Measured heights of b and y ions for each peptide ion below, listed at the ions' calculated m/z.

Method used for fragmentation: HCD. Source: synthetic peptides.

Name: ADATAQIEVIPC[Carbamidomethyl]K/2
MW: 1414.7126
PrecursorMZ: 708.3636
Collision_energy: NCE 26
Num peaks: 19
147.113 20 y1
187.071 30 b2
258.108 50 b3
307.143 50 y2
359.156 80 b4
404.196 999 y3
430.193 60 b5
517.280 130 y4
558.252 70 b6
616.349 60 y5
671.336 100 b7
745.391 200 y6
800.378 60 b8
858.475 220 y7
899.447 130 b9
986.534 230 y8
1012.531 70 b10
1057.571 180 y9
1158.619 40 y10

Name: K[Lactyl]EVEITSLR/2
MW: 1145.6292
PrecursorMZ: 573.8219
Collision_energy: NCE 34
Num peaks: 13
175.119 999 y1
288.203 48 y2
330.166 285 b2
375.235 426 y3
409.243 64 y7++
429.234 128 b3
476.283 121 y4
558.277 90 b4
589.367 130 y5
671.361 46 b5
718.409 355 y6
817.478 543 y7
946.520 184 y8

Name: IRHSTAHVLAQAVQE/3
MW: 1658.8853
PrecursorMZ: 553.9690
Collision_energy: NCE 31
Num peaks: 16
148.060 160 y1
276.119 170 y2
375.187 20 y3
402.217 110 b7++
451.751 170 b8++
508.293 160 b9++
543.812 240 b10++
607.841 649 b11++
643.360 999 b12++
666.368 20 b6
692.894 140 b13++
756.923 50 b14++
803.427 30 b7
902.495 30 b8
1015.580 20 b9
1086.617 20 b10

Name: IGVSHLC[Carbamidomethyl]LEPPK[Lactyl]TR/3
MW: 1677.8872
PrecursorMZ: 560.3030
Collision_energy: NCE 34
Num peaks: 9
171.113 51 b2
175.119 647 y1
270.181 27 b3
276.167 86 y2
287.171 494 y4++
476.283 310 y3
553.787 562 b10++
573.336 999 y4
670.388 95 y5

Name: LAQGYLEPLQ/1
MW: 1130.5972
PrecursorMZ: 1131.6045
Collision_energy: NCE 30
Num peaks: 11
147.076 380 y1
185.128 60 b2
260.160 320 y2
313.187 130 b3
357.213 999 y3
370.208 100 b4
486.256 140 y4
533.272 240 b5
646.356 100 b6
775.398 130 b7
872.451 50 b8

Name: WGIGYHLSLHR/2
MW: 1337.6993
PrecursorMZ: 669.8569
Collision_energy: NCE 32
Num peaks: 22
175.119 699 y1
244.108 719 b2
312.178 270 y2
357.192 60 b3
381.722 280 y6++
414.214 130 b4
425.262 140 y3
463.254 100 y7++
491.764 490 y8++
512.294 769 y4
548.307 440 y9++
576.817 689 y10++
625.378 749 y5
714.336 160 b6
762.437 999 y6
827.420 130 b7
914.452 70 b8
925.500 340 y7
982.522 949 y8
1095.606 160 y9
1152.627 280 y10
1164.595 80 b10

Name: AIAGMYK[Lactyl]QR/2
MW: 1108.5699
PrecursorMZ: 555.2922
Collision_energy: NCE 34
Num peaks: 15
175.119 131 y1
185.128 281 b2
256.166 38 b3
303.178 61 y2
313.187 22 b4
333.682 25 y4++
399.202 27 y5++
427.713 5 y6++
463.232 8 y7++
503.294 144 y3
666.357 402 y4
797.397 113 y5
854.419 490 y6
925.456 999 y7
1038.540 7 y8

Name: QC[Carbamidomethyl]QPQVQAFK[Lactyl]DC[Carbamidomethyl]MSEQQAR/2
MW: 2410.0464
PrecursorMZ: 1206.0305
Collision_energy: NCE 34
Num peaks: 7
175.119 999 y1
246.156 301 y2
374.215 305 y3
502.273 604 y4
631.316 317 y5
718.348 372 y6
849.388 227 y7

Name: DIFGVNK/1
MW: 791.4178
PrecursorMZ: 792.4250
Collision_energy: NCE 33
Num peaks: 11
147.113 110 y1
229.118 370 b2
261.156 999 y2
360.224 190 y3
376.187 250 b3
417.246 569 y4
433.208 989 b4
532.277 150 b5
564.314 549 y5
646.320 30 b6
677.398 100 y6